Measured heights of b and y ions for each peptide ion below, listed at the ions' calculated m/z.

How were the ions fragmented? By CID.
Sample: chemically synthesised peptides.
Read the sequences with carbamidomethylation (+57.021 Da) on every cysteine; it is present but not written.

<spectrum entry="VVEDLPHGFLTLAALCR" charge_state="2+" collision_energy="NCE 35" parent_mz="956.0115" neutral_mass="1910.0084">
<mass_to_charge>1811.947 1736.904 1712.879 1583.836 1576.873 1468.809 1463.789 1392.752 1355.725 1321.715 1258.672 1208.631 1121.614 1107.583 1064.592 994.499 917.524 906.477 856.943 847.431 804.440 792.422 790.409 734.908 732.398 703.392 696.880 678.366 661.361 653.350 629.840 604.819 590.308 561.310 556.298 554.295 519.271 459.266 448.234 443.214 424.219 335.150 328.187</mass_to_charge>
<h>1 18 8 9 22 16 27 60 660 31 84 21 258 45 84 47 95 30 53 64 88 84 1000 86 6 57 3 112 14 13 110 8 81 1 19 4 45 3 20 33 1 9 8</h>
<ion>"y16" "b16" "y15" "y14" "b15" "y13" "b14" "b13" "y12" "b12" "y11" "b11" "y10" "b10" "y9" "b9" "y8" "y16²⁺" "y15²⁺" "b8" "y7" "y14²⁺" "b7" "y13²⁺" "b14²⁺" "y6" "b13²⁺" "y12²⁺" "b12²⁺" "b6" "y11²⁺" "b11²⁺" "y5" "y10²⁺" "b5" "b10²⁺" "y4" "y8²⁺" "y3" "b4" "b8²⁺" "y2" "b3"</ion>
</spectrum>

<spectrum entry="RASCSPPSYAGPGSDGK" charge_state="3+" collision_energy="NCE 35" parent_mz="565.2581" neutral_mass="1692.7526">
<mass_to_charge>1134.500 1132.527 1077.478 1035.474 1006.441 938.421 851.389 843.378 774.331 756.346 745.820 733.814 690.298 688.326 688.307 659.293 644.791 617.289 610.283 567.753 562.240 560.267 539.243 518.241 503.724 475.208 463.215 426.198 422.193 406.193 378.677 344.667 330.150 319.161 315.178 309.148 281.624 280.637 238.108 232.111 228.146 204.134</mass_to_charge>
<h>24 5 12 42 17 31 45 31 16 8 31 26 30 270 270 10 16 582 14 1 48 105 1000 41 169 39 28 63 54 16 24 23 45 23 9 56 20 84 1 2 6 31</h>
<ion>"b11" "y12" "b10" "y11" "b9" "y10" "y9" "b8" "b16²⁺" "b7" "b15²⁺" "y15²⁺" "y14²⁺" "y8" "b14²⁺" "b6" "b13²⁺" "y7" "y13²⁺" "b11²⁺" "b5" "y6" "b10²⁺" "y11²⁺" "b9²⁺" "b4" "y5" "y9²⁺" "b8²⁺" "y4" "b7²⁺" "y8²⁺" "b6²⁺" "y3" "b3" "y7²⁺" "b5²⁺" "y6²⁺" "b4²⁺" "y5²⁺" "b2" "y2"</ion>
</spectrum>

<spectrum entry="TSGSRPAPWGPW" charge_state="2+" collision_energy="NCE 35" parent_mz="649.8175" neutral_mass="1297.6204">
<mass_to_charge>1197.580 1110.548 1053.526 997.485 966.494 940.464 810.393 754.384 713.341 657.331 642.303 599.294 586.294 555.778 547.773 545.251 527.267 499.246 489.242 470.735 377.696 359.171 333.140 329.169 302.150 246.108 205.097 189.087</mass_to_charge>
<h>8 117 40 734 54 717 551 65 31 767 1000 112 111 145 315 119 85 92 529 34 12 304 15 14 421 2 24 9</h>
<ion>"y11" "y10" "y9" "b10" "y8" "b9" "y7" "b8" "y6" "b7" "y5" "y11²⁺" "b6" "y10²⁺" "b11²⁺" "y4" "y9²⁺" "b10²⁺" "b5" "b9²⁺" "b8²⁺" "y3" "b4" "b7²⁺" "y2" "b3" "y1" "b2"</ion>
</spectrum>

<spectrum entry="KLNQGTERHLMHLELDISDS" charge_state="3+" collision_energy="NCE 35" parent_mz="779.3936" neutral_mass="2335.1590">
<mass_to_charge>1565.774 1558.827 1445.743 1409.673 1308.684 1272.614 1177.644 1159.530 1116.066 1104.539 1064.560 1058.552 1047.997 1028.490 1015.036 990.976 958.494 927.501 926.947 900.981 898.436 891.431 847.912 844.438 783.391 779.917 771.400 723.375 705.340 654.846 649.304 642.357 636.811 589.325 580.269 541.309 536.220 532.783 484.288 464.254 421.193 386.203 356.229 308.109 271.158 242.186 221.077</mass_to_charge>
<h>1 1 2 1 10 4 14 19 101 161 12 299 53 43 788 23 1000 32 47 347 4 45 19 329 4 1 42 269 24 99 57 39 13 72 6 14 21 19 6 17 31 4 8 41 1 5 3</h>
<ion>"y13" "b13" "b12" "y12" "b11" "y11" "b10" "y10" "b19²⁺" "y19²⁺" "b9" "b18²⁺" "y18²⁺" "y9" "b17²⁺" "y17²⁺" "b16²⁺" "b8" "y16²⁺" "b15²⁺" "y15²⁺" "y8" "y14²⁺" "b14²⁺" "y13²⁺" "b13²⁺" "b7" "b12²⁺" "y12²⁺" "b11²⁺" "y6" "b6" "y11²⁺" "b10²⁺" "y10²⁺" "b5" "y5" "b9²⁺" "b4" "b8²⁺" "y4" "b7²⁺" "b3" "y3" "b5²⁺" "b2" "y2"</ion>
</spectrum>

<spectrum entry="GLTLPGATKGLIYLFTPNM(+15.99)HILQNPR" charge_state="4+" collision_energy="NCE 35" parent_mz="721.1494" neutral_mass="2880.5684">
<mass_to_charge>1398.836 1356.239 1336.679 1285.751 1249.173 1235.631 1200.646 1184.658 1138.579 1136.617 1122.688 1086.093 1071.574 1024.536 1022.046 1009.604 993.535 942.190 936.993 929.527 904.495 896.520 880.451 877.500 872.506 870.812 870.809 839.499 833.118 832.794 823.979 800.767 798.919 790.108 781.760 773.456 752.413 742.377 740.441 724.398 711.404 699.921 668.843 662.693 643.379 627.357 618.319 610.356 587.303 569.793 561.848 539.319 532.949 514.273 512.771 505.306 495.254 482.297 446.231 420.253 412.549 386.215 385.245 380.198 342.183 314.182 293.172 272.172 272.160</mass_to_charge>
<h>1 1 1 11 1 2 1 1 1 1 49 2 3 4 7 39 4 13 55 10 186 11 280 7 17 46 46 12 1000 8 80 86 222 23 12 67 5 362 8 1 29 279 246 11 133 15 230 14 169 8 75 9 26 8 2 33 15 11 2 1 9 15 46 2 4 2 1 37 37</h>
<ion>"b14" "y24²⁺" "y11" "b13" "y22²⁺" "y10" "y21²⁺" "b22²⁺" "y9" "y19²⁺" "b12" "y18²⁺" "b20²⁺" "y8" "y17²⁺" "b11" "y16²⁺" "y25³⁺" "y15²⁺" "b18²⁺" "y24³⁺" "b10" "y14²⁺" "y7" "b17²⁺" "y23³⁺" "b24³⁺" "b9" "y22³⁺" "b23³⁺" "b16²⁺" "y21³⁺" "y13²⁺" "b22³⁺" "y20³⁺" "b15²⁺" "b21³⁺" "y12²⁺" "y6" "y18³⁺" "b8" "b14²⁺" "y11²⁺" "y16³⁺" "b13²⁺" "y5" "y10²⁺" "b7" "y14³⁺" "y9²⁺" "b12²⁺" "b6" "y13³⁺" "y4" "y8²⁺" "b11²⁺" "y12³⁺" "b5" "y11³⁺" "b9²⁺" "y10³⁺" "y3" "b4" "y9³⁺" "y8³⁺" "y5²⁺" "y7³⁺" "y2" "b3"</ion>
</spectrum>

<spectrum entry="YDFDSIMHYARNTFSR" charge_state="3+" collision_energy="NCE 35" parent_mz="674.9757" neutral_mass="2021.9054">
<mass_to_charge>1243.509 1172.472 1151.570 1014.512 1009.408 930.428 924.904 881.388 872.915 851.448 799.381 780.411 757.330 741.867 741.309 700.309 698.351 641.809 628.225 624.310 622.258 586.740 576.289 541.193 510.267 507.759 505.208 426.228 426.166 409.219 390.709 279.098 262.151 205.113</mass_to_charge>
<h>2 5 1 2 19 396 11 23 1000 11 511 4 12 501 12 19 165 340 34 33 18 10 263 43 21 96 6 51 51 12 11 78 4 1</h>
<ion>"b10" "b9" "y9" "y8" "b8" "y15²⁺" "b15²⁺" "b14²⁺" "y14²⁺" "y7" "y13²⁺" "y6" "b12²⁺" "y12²⁺" "b6" "b11²⁺" "y11²⁺" "y10²⁺" "b5" "y5" "b10²⁺" "b9²⁺" "y9²⁺" "b4" "y4" "y8²⁺" "b8²⁺" "y7²⁺" "b3" "y3" "y6²⁺" "b2" "y2" "y3²⁺"</ion>
</spectrum>

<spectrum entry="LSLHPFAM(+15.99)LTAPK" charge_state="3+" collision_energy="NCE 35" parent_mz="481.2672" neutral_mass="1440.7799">
<mass_to_charge>1198.629 1128.587 1026.544 991.528 913.460 894.475 766.425 747.407 695.388 676.370 664.855 648.344 621.339 599.818 564.797 548.319 529.334 513.776 496.268 457.234 451.266 447.741 416.250 383.716 374.207 348.197 338.689 315.203 314.207 274.663 265.171 244.166 226.137 208.629 201.123 147.113</mass_to_charge>
<h>2 1 2 92 30 6 27 30 13 37 1000 3 396 10 65 1 113 55 294 159 105 5 104 24 17 18 38 40 1 1 4 32 8 3 69 3</h>
<ion>"b11" "y10" "b9" "y9" "b8" "y8" "b7" "y7" "b6" "y6" "y12²⁺" "b12²⁺" "y11²⁺" "b11²⁺" "y10²⁺" "b5" "y5" "b9²⁺" "y9²⁺" "b8²⁺" "b4" "y8²⁺" "y4" "b7²⁺" "y7²⁺" "b6²⁺" "y6²⁺" "y3" "b3" "b5²⁺" "y5²⁺" "y2" "b4²⁺" "y4²⁺" "b2" "y1"</ion>
</spectrum>

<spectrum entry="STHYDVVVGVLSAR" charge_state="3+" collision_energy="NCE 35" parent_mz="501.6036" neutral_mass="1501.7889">
<mass_to_charge>1057.531 958.463 901.441 899.567 802.373 800.499 703.305 701.430 664.846 657.862 629.327 604.236 602.362 589.332 585.811 545.341 529.269 507.801 489.209 479.735 451.224 450.287 446.272 401.690 400.753 351.219 333.188 326.146 302.622 301.685 273.174 246.156 245.108 223.640 189.087 175.119</mass_to_charge>
<h>26 32 17 1 62 1 19 33 17 3 281 10 120 25 1000 37 357 2 52 74 161 4 124 33 3 92 581 3 4 20 9 99 7 3 1 13</h>
<ion>"b10" "b9" "b8" "y9" "b7" "y8" "b6" "y7" "b13²⁺" "y12²⁺" "b12²⁺" "b5" "y6" "y11²⁺" "b11²⁺" "y5" "b10²⁺" "y10²⁺" "b4" "b9²⁺" "b8²⁺" "y9²⁺" "y4" "b7²⁺" "y8²⁺" "y7²⁺" "y3" "b3" "b5²⁺" "y6²⁺" "y5²⁺" "y2" "b4²⁺" "y4²⁺" "b2" "y1"</ion>
</spectrum>

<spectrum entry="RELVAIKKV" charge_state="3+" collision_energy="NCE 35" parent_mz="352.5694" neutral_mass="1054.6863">
<mass_to_charge>810.520 682.425 657.466 569.341 558.397 498.303 487.360 469.811 405.763 399.235 385.779 374.276 341.716 329.237 286.151 285.174 279.702 249.655 246.181 244.184 200.121 187.642 118.086</mass_to_charge>
<h>49 82 13 300 621 745 380 816 37 1000 41 275 23 123 121 61 548 41 199 131 8 21 94</h>
<ion>"b7" "b6" "y6" "b5" "y5" "b4" "y4" "b8²⁺" "b7²⁺" "b3" "y7²⁺" "y3" "b6²⁺" "y6²⁺" "b2" "b5²⁺" "y5²⁺" "b4²⁺" "y2" "y4²⁺" "b3²⁺" "y3²⁺" "y1"</ion>
</spectrum>

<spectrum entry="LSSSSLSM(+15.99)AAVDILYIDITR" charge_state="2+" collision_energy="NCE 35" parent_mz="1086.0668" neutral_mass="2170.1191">
<mass_to_charge>1997.015 1971.010 1895.967 1883.978 1796.946 1782.883 1709.914 1667.856 1596.830 1554.772 1509.798 1391.709 1362.763 1291.726 1278.625 1220.688 1165.541 1121.620 1050.514 1029.525 1006.593 986.009 951.445 942.493 898.977 893.509 880.408 855.461 809.371 798.919 780.425 755.403 662.336 646.366 617.362 575.304 504.278 462.219 389.251 375.187</mass_to_charge>
<h>73 10 21 19 58 67 103 129 468 155 247 236 472 575 189 649 233 961 355 238 395 309 414 218 120 577 135 130 84 103 1000 40 76 45 345 73 397 35 175 12</h>
<ion>"b19" "y18" "b18" "y17" "y16" "b17" "y15" "b16" "y14" "b15" "y13" "b14" "y12" "y11" "b13" "y10" "b12" "y9" "b11" "y19²⁺" "y8" "y18²⁺" "b10" "y17²⁺" "y16²⁺" "y7" "b9" "y15²⁺" "b8" "y14²⁺" "y6" "y13²⁺" "b7" "y11²⁺" "y5" "b6" "y4" "b5" "y3" "b4"</ion>
</spectrum>